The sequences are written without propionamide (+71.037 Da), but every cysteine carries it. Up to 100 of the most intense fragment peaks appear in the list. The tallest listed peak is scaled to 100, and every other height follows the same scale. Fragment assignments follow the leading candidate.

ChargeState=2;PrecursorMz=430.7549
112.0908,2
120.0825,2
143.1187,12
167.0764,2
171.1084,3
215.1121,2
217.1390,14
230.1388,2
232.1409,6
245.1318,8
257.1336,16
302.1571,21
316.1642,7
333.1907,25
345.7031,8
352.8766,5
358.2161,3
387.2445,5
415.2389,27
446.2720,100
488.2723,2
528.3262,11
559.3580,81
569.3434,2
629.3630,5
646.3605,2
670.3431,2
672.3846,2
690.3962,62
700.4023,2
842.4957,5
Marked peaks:
  143.1187 a2
  215.1121 y2-NH3
  217.1390 int LM-CO
  232.1409 y2
  245.1318 int LM
  302.1571 b3
  316.1642 y3-NH3
  333.1907 y3
  345.7031 y6++
  358.2161 int LML
  387.2445 a4
  415.2389 b4
  446.2720 y4
  528.3262 b5
  559.3580 y5
  629.3630 b6
  672.3846 y6-H2O
  690.3962 y6
Putative peptide: GLMLITGR (prob. 0.99)
Modifications: none
Molecular formula: C37H69N11O10S
Intensity explained: 90%
Bonds covered: 5 of 7
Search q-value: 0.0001
Protein: Glycogen debranching enzyme (agla, A0A8C4DB78)
Position in protein: 1117-1124
Measured neutral mass: 859.495 Da
Residues whose order the peaks leave open: G1-L2, G7-R8

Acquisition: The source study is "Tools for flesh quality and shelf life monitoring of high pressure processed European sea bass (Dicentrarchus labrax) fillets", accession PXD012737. Organism: Dicentrarchus labrax. The sample: run type: pooled QC. Digested with trypsin. MS used: TripleTOF 5600.